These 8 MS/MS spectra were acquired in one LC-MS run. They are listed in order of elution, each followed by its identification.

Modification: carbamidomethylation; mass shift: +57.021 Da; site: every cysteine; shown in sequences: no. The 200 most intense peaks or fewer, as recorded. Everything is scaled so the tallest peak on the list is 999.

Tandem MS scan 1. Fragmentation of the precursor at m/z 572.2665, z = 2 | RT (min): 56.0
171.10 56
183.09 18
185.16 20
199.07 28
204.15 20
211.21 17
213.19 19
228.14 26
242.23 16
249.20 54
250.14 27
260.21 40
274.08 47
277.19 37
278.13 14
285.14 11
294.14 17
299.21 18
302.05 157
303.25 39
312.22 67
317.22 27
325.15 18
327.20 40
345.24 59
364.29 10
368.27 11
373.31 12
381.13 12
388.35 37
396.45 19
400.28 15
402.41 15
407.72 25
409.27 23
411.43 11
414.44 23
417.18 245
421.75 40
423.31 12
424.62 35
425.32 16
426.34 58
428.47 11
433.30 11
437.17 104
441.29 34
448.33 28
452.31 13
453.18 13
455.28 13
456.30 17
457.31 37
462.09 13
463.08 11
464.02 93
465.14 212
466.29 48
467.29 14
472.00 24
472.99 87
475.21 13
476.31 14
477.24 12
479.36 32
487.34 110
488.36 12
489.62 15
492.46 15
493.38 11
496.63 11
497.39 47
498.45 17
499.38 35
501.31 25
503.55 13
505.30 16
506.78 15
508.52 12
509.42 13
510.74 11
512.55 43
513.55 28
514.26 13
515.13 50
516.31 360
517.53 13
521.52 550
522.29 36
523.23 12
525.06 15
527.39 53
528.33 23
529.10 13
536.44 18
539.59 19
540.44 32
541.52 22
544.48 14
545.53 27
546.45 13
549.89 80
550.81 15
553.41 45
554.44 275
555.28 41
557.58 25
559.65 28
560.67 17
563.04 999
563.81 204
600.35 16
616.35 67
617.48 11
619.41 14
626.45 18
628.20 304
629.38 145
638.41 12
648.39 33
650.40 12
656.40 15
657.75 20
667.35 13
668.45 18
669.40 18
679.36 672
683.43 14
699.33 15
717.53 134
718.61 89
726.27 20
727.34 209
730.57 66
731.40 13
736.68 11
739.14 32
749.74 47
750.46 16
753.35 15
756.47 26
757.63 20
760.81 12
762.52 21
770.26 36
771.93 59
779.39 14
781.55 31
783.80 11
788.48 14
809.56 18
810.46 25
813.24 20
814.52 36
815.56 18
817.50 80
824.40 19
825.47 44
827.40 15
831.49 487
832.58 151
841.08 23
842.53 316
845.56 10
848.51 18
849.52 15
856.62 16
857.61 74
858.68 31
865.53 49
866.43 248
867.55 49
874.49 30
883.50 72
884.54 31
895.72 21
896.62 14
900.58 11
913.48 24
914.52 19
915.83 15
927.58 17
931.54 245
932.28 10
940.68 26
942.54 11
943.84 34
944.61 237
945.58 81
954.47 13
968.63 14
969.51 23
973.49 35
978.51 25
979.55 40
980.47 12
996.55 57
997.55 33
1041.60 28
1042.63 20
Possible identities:
1. (+26.02)-SGMYYVNQR [0.85]
Modifications: an acetaldehyde adduct on the N-terminus | Calculated monoisotopic mass: 1142.5179 Da
Ions assigned: b2 (171.10), a3 (274.08), b3 (302.05), y3 (417.18), a4 (437.17), b4 (465.14), b4 isotope (466.29), y7++ (487.34), y4 (516.31), prec-H2O++ (563.04), b5 (628.20), b5 isotope (629.38), y5 (679.36), b6 (727.34), y6 (842.53), y7 (973.49)

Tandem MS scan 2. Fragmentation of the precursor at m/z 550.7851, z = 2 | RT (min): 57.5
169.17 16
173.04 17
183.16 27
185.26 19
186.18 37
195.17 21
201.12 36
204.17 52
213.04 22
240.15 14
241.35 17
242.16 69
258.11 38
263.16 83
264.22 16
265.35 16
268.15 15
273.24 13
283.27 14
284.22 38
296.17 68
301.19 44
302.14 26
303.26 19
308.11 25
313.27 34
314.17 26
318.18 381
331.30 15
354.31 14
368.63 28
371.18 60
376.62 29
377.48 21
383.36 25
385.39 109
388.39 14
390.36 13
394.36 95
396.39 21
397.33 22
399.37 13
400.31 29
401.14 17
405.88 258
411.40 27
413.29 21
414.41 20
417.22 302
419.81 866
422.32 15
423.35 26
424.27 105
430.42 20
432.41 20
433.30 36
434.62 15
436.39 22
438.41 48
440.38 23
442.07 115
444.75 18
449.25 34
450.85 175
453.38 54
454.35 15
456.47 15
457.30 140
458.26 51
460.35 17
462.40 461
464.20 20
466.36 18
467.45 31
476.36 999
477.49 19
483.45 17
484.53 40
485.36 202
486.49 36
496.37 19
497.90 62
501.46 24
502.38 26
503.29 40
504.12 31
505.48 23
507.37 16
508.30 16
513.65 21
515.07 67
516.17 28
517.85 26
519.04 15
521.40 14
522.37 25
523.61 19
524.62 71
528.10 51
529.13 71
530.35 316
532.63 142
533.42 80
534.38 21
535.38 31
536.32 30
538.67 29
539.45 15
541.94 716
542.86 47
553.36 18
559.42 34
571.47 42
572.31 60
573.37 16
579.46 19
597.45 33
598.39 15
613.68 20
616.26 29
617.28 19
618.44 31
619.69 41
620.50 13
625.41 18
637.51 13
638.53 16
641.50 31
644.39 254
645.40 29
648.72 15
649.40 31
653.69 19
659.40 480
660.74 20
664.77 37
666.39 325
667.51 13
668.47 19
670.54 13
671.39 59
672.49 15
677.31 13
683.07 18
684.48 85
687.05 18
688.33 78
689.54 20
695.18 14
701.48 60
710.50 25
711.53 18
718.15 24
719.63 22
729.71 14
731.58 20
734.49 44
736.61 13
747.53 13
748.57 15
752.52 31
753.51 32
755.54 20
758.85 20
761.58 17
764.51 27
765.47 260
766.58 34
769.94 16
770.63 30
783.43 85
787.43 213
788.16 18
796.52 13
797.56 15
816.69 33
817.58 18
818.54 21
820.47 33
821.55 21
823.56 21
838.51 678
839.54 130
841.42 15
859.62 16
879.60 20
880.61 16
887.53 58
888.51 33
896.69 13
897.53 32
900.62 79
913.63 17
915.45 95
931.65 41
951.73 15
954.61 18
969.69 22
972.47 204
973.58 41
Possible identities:
1. KGPFVDGHLM [0.90]
Modifications: none | Calculated monoisotopic mass: 1099.5485 Da
Ions assigned: b2 (186.18), y2 (263.16), y3 (400.31), b4-NH3 (413.29), b8++ (419.81), y4 (457.30), b9++ (476.36), prec-H2O++ (541.94), y5 (572.31), y5 isotope (573.37), b6 (644.39), b6 isotope (645.40), y6 (671.39), y6 isotope (672.49), b7 (701.48), b8-H2O (820.47), b8-H2O isotope (821.55), b8 (838.51), b8 isotope (839.54), y8 (915.45), y9 (972.47), y9 isotope (973.58)

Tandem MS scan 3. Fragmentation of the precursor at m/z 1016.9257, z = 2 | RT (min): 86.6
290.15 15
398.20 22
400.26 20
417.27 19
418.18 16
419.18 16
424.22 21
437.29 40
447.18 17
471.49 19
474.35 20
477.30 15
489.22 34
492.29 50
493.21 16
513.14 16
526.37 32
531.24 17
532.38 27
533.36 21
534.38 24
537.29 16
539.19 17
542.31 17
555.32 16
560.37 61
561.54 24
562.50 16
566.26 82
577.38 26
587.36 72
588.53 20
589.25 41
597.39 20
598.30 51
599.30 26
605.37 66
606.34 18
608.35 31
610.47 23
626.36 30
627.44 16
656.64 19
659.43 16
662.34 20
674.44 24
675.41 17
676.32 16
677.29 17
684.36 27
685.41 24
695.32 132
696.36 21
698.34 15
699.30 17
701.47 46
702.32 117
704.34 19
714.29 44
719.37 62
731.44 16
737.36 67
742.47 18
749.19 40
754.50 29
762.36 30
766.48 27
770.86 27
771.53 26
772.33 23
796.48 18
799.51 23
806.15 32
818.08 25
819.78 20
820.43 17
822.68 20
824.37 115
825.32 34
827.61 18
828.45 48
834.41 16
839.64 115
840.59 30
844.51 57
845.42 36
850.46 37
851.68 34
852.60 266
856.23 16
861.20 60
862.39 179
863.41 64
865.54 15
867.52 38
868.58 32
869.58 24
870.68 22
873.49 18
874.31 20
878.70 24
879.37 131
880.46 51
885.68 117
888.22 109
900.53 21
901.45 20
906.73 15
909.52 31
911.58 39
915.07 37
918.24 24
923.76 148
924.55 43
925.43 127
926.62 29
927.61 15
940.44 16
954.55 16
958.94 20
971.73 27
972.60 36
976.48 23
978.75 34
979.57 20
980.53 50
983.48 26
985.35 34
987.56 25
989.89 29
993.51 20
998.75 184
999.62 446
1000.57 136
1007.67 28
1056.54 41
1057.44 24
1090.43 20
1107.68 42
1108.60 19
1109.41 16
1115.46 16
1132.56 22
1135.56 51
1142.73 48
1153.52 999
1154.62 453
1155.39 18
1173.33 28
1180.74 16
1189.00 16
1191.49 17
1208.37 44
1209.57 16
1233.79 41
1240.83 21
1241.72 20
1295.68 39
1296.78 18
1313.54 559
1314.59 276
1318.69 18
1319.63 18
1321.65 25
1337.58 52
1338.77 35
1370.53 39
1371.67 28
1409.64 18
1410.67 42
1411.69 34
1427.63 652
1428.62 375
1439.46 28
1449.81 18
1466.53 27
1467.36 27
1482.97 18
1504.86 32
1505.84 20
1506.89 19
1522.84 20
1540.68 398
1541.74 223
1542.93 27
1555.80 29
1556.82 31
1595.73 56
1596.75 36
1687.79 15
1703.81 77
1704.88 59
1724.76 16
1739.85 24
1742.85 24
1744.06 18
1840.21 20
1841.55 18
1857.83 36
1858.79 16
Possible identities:
1. GEAAYLNCPMTEEEFDR picked at isotope +1 [0.99]
Modifications: only the fixed ones | Calculated monoisotopic mass: 2030.8350 Da
Ions assigned: y3 (437.29), b5 (492.29), b5 isotope (493.21), y4 (566.26), b6-H2O (587.36), b6-H2O isotope (588.53), b6 (605.37), b6 isotope (606.34), y5 (695.32), y5 isotope (696.36), b7-NH3 (702.32), b7 (719.37), y6 (824.37), y6 isotope (825.32), y13++ (852.60), b8-NH3 (862.39), b8-NH3 isotope (863.41), b8 (879.37), b8 isotope (880.46), y14++ (888.22), y15++ (923.76), y7 (925.43), y7 isotope (926.62), b9 (976.48), y8 (1056.54), y8 isotope (1057.44), y9-H2O (1135.56), y9 (1153.52), y9 isotope (1154.62), y10 (1313.54), y10 isotope (1314.59), b12 (1337.58), b12 isotope (1338.77), y11 (1427.63), y11 isotope (1428.62), b13 (1466.53), b13 isotope (1467.36), y12 (1540.68), y12 isotope (1541.74), b14 (1595.73), b14 isotope (1596.75), y13 (1703.81), y13 isotope (1704.88), b15 (1742.85), b16 (1857.83), b16 isotope (1858.79)

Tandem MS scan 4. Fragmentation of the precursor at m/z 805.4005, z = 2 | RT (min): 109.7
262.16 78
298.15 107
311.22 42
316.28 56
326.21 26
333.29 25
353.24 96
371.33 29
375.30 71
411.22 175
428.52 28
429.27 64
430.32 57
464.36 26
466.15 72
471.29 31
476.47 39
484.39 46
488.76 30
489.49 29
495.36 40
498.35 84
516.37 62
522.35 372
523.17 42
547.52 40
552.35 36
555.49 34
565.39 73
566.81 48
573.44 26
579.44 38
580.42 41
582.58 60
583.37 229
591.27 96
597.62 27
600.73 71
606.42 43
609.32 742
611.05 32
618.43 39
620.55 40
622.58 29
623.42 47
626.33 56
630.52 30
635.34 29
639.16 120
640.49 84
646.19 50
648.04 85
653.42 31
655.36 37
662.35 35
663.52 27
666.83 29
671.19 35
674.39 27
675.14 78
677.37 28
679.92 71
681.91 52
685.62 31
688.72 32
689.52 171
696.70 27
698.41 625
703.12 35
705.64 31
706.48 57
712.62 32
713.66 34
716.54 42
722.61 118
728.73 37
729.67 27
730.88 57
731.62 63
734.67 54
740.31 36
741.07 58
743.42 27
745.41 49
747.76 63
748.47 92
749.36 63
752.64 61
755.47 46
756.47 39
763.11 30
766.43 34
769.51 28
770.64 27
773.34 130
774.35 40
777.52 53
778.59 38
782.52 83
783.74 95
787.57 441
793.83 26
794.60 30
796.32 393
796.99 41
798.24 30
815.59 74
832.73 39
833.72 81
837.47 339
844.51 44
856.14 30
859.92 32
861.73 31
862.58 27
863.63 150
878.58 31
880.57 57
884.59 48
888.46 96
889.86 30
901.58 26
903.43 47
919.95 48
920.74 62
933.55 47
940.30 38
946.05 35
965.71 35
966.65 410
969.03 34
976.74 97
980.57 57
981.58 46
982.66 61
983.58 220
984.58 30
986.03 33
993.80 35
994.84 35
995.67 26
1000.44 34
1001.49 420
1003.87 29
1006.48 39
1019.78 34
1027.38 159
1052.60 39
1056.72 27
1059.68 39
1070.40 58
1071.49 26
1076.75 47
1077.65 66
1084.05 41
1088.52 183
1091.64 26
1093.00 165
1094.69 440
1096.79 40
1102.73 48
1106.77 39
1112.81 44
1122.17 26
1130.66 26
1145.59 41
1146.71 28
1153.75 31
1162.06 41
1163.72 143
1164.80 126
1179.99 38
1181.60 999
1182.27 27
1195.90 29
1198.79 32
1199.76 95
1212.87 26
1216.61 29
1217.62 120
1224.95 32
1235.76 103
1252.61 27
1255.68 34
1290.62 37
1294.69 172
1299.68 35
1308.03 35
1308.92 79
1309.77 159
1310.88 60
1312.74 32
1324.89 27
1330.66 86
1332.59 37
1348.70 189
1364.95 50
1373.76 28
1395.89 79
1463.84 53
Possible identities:
1. DVTLSQEDISFIDK [0.99]
Modifications: none | Calculated monoisotopic mass: 1608.7883 Da
Ions assigned: y2 (262.16), b3-H2O (298.15), b3 (316.28), y3 (375.30), b4-H2O (411.22), b4 (429.27), b5-H2O (498.35), b5 (516.37), y4 (522.35), y4 isotope (523.17), y10++ or y5-H2O (591.27), y5 (609.32), b6-H2O (626.33), y11++ (648.04), y12-H2O++ (689.52), y12++ (698.41), y6 (722.61), b7 (773.34), b7 isotope (774.35), prec-H2O++ (796.32), y7 (837.47), b8 (888.46), y8 (966.65), b9-H2O (983.58), b9 (1001.49), b10 (1088.52), y9 (1094.69), y10 (1181.60), b11-H2O (1217.62), b11 (1235.76), y11 (1294.69), b12-H2O (1330.66), b12 (1348.70)

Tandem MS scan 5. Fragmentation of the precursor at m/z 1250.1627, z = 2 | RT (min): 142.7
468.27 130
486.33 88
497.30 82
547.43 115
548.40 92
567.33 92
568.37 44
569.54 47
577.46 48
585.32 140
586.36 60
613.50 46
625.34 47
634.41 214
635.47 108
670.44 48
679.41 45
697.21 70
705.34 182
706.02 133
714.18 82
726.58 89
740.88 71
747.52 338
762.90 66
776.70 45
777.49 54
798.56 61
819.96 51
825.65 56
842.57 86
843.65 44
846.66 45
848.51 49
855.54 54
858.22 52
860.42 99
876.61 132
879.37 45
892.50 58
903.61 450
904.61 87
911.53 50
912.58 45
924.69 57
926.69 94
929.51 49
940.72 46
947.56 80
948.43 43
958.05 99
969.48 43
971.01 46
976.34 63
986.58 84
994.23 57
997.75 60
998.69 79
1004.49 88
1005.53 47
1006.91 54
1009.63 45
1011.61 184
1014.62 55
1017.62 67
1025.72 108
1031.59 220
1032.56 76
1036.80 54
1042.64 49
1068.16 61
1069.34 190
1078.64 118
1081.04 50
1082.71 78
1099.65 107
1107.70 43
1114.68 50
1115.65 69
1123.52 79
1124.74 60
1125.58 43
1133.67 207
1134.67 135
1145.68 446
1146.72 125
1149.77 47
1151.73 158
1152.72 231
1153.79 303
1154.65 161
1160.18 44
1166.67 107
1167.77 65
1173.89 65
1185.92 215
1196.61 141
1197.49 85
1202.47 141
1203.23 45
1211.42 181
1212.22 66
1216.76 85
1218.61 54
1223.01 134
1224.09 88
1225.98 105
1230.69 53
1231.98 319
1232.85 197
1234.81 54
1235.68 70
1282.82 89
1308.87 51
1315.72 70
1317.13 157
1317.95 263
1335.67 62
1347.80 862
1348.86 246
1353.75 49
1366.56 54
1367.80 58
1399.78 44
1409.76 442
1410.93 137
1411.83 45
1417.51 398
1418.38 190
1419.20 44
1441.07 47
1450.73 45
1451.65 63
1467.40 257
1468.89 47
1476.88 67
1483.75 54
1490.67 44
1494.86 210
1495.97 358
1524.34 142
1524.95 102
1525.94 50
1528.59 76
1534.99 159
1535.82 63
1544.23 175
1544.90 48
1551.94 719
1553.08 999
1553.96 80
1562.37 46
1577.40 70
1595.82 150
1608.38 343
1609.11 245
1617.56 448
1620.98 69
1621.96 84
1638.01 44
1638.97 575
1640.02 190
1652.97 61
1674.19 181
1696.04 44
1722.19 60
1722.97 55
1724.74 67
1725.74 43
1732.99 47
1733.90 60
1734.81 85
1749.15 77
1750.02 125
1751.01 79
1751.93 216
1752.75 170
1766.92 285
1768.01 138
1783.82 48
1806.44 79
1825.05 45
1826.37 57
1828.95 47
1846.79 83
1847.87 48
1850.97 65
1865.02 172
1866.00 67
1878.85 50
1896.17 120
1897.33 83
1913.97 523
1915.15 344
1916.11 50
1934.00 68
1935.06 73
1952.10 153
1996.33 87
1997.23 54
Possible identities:
1. TEAALVFQSGFTTNQGVLSSILSK picked at isotope +1 [0.99]
Modifications: none | Calculated monoisotopic mass: 2497.3064 Da
Ions assigned: b5-H2O (468.27), b5 (486.33), y5 (547.43), b6-H2O (567.33), b6-H2O isotope (568.37), b6 (585.32), b6 isotope (586.36), y6 (634.41), y6 isotope (635.47), y7 (747.52), b8-H2O (842.57), y8 (846.66), b8 (860.42), y9 (903.61), y9 isotope (904.61), b9-H2O (929.51), b9 (947.56), b9 isotope (948.43), b10-H2O (986.58), b10 (1004.49), b10 isotope (1005.53), y10-NH3 (1014.62), y10 (1031.59), y10 isotope (1032.56), a11 (1123.52), b11-H2O (1133.67), y11 (1145.68), y11 isotope (1146.72), b11 (1151.73), b12-NH3 (1235.68), b13-H2O (1335.67), y13 (1347.80), y13 isotope (1348.86), b13 (1353.75), b14-NH3 (1450.73), y14-H2O (1476.88), y14 (1494.86), y15 (1551.94), b15 (1595.82), y16-H2O (1620.98), y16-NH3 (1621.96), y16 (1638.97), y16 isotope (1640.02), b16 (1652.97), b17-H2O (1733.90), b17-NH3 (1734.81), y17-NH3 (1750.02), y17-NH3 isotope (1751.01), b17 (1751.93), b17 isotope (1752.75), y17 (1766.92), y17 isotope (1768.01), b18 (1865.02), b18 isotope (1866.00), y18 (1913.97), y18 isotope (1915.15), b19-H2O (1934.00), b19 (1952.10)

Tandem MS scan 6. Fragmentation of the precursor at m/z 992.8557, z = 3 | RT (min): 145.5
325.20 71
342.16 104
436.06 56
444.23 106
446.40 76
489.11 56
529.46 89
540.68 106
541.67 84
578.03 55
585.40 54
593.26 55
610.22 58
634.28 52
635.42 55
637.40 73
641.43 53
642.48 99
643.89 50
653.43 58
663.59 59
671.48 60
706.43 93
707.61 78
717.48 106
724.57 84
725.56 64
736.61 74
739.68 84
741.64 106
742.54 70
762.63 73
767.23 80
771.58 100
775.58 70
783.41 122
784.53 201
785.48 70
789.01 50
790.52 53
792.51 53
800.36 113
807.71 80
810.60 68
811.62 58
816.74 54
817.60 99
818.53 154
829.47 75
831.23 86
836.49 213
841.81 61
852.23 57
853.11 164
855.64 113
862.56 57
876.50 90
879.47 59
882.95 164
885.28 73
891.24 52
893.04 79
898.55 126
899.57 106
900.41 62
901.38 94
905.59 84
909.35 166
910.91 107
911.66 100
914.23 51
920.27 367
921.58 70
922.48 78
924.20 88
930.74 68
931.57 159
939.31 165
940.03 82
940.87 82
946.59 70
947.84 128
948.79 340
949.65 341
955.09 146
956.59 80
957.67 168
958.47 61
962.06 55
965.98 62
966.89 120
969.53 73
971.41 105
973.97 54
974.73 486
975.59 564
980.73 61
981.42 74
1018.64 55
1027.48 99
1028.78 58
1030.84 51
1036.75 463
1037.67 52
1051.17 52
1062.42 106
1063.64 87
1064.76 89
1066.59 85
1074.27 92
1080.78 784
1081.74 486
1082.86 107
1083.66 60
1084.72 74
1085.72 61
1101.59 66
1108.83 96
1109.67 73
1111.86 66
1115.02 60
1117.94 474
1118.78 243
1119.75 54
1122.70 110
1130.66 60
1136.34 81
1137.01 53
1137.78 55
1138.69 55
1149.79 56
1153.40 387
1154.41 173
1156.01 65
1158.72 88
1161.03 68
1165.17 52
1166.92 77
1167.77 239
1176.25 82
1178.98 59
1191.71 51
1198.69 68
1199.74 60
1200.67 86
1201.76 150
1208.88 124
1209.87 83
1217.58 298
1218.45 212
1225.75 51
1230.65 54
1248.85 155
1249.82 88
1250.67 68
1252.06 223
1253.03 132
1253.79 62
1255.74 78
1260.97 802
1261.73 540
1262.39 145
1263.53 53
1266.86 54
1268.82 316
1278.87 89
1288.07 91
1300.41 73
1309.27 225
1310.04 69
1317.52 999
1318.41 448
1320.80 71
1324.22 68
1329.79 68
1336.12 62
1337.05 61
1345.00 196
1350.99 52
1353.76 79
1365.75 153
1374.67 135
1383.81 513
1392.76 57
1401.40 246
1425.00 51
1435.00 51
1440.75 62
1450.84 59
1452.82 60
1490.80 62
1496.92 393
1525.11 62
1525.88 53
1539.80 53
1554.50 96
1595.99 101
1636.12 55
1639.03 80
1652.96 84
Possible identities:
1. NNIPSQASQAMLAQANQQPQNVLQLLR picked at isotope +1 [0.90]
Modifications: none | Calculated monoisotopic mass: 2974.5407 Da
Ions assigned: b3 (342.16), y4 (529.46), y5 (642.48), y6 (741.64), y7 (855.64), b18++ (948.79), y9 (1080.78), y9 isotope (1081.74), b21++ (1117.94), b22-H2O++ (1158.72), b22++ (1167.77), y10 (1208.88), y10 isotope (1209.87), b12 (1255.74), y23++ (1268.82), b24++ (1288.07), y24++ (1317.52), b25++ (1345.00), b26++ (1401.40), y12 (1450.84)

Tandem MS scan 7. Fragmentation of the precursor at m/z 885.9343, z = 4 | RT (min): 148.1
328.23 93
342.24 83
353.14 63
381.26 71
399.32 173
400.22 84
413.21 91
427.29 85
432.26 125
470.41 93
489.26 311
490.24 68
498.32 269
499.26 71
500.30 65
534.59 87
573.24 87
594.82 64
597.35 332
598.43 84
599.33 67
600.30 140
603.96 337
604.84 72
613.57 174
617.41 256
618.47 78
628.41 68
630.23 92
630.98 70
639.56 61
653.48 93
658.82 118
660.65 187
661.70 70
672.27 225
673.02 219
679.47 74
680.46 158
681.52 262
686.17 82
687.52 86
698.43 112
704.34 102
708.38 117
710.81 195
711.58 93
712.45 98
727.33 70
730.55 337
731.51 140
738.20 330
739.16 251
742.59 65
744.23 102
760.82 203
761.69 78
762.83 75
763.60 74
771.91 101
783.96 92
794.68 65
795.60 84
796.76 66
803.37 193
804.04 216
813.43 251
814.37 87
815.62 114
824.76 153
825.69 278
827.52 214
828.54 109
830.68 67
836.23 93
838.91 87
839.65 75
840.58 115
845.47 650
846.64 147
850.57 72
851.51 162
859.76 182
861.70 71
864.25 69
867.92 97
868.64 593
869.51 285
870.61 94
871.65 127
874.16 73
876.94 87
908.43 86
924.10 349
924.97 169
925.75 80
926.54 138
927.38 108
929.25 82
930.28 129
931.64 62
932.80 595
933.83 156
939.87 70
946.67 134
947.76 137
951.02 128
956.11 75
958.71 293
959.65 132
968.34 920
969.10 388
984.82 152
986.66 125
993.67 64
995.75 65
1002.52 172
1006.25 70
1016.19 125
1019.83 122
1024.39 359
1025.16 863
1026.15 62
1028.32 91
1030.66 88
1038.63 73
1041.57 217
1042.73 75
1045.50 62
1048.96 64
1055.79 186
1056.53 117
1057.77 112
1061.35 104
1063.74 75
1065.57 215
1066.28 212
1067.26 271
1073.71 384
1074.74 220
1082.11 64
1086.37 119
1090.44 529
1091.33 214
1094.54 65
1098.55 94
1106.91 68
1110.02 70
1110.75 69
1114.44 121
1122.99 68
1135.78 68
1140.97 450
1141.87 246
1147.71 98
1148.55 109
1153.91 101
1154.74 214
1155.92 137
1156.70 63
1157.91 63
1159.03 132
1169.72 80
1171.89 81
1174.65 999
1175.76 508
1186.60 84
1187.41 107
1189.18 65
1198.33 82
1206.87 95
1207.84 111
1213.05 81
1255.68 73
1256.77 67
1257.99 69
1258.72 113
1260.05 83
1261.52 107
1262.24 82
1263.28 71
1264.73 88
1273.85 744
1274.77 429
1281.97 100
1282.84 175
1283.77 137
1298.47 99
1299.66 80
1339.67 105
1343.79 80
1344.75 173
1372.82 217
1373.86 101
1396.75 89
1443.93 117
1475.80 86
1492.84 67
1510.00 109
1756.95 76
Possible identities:
1. NAGVEEFTVAELTMLAQSEVTLPDDAKEQFEK picked at isotope +1 [0.85]
2. N(+0.98)AGVEEFTVAELTMLAQSEVTLPDDAKEQFEK [0.05]
Deamidation and a 13C precursor both add about 1 Da.
Modifications: none | Calculated monoisotopic mass: 3538.7025 Da
Ions assigned (first sequence): b4 (342.24), b6 (600.30), y10++ (603.96), y5 (680.46), b16++ (838.91), y15++ (868.64), y16++ (932.80), b18++ (946.67), y17++ (968.34), y18++ (1024.39), y19++ (1090.44), y20++ (1140.97), b24++ (1273.85), b14 (1492.84)

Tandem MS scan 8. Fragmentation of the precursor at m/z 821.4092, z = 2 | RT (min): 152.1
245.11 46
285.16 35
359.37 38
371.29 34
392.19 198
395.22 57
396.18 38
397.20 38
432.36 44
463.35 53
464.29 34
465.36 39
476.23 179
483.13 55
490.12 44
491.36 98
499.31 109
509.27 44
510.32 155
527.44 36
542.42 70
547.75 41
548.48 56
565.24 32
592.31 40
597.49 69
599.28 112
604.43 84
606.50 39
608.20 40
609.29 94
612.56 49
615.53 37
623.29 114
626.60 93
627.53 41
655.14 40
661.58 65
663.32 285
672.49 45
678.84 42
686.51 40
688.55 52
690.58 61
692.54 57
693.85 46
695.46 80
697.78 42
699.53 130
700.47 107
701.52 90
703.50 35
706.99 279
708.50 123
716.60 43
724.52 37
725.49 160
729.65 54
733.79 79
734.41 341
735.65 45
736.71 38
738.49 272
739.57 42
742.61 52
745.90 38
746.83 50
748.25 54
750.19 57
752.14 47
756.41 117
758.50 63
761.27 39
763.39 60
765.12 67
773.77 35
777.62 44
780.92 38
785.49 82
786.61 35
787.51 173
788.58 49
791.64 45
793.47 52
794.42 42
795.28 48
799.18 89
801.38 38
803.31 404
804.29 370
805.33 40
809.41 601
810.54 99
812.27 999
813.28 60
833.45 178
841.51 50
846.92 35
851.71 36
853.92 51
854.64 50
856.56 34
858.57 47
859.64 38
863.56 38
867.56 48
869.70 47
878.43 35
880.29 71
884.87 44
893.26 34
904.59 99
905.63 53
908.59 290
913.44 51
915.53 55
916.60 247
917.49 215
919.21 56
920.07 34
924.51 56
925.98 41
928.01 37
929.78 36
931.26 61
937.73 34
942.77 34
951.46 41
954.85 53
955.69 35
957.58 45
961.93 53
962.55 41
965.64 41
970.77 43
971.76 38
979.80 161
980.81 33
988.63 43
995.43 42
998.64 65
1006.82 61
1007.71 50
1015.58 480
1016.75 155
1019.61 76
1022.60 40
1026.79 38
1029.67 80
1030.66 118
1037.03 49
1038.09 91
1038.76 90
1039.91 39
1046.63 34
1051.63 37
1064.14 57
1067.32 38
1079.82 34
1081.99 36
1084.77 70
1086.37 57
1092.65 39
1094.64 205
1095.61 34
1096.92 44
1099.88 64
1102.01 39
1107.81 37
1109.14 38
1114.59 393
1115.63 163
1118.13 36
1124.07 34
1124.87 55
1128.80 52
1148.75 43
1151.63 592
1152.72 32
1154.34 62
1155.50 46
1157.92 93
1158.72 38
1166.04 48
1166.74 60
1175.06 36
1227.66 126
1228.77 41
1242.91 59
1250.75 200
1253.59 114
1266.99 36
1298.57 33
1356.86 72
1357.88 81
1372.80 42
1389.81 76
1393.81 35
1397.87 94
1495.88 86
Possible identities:
1. (+26.02)-AFFVGDAVADFSLEK [0.85]
Modifications: an acetaldehyde adduct on the N-terminus | Calculated monoisotopic mass: 1640.8086 Da
Ions assigned: b2 (245.11), b3 (392.19), a4 (463.35), y4 (476.23), b4 (491.36), y5 (623.29), b6 (663.32), y13++ (699.53), b7 (734.41), y6 (738.49), y6 isotope (739.57), y7 (809.41), y7 isotope (810.54), prec-H2O++ (812.27), b8 (833.45), b9 (904.59), b9 isotope (905.63), y8 (908.59), y9 (979.80), y9 isotope (980.81), b10 (1019.61), y10 (1094.64), y10 isotope (1095.61), y11 (1151.63), y11 isotope (1152.72), b11 (1166.74), y12 (1250.75), b12 (1253.59), y13 (1397.87), b14 (1495.88)

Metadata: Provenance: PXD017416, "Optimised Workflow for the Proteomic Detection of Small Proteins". The sample comes from Bacillus subtilis subsp. subtilis str. 168. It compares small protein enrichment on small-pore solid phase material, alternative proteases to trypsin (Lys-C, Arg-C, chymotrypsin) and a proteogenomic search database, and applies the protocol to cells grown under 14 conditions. Sample conditions: strain: 168 trp+; material: cells; extract: trypsin digest; method: LTQ Orbitrap Elite, CID. Cleavage enzyme: trypsin. The fragments were produced by CID. The fragment scans are low resolution (about ±0.5 m/z).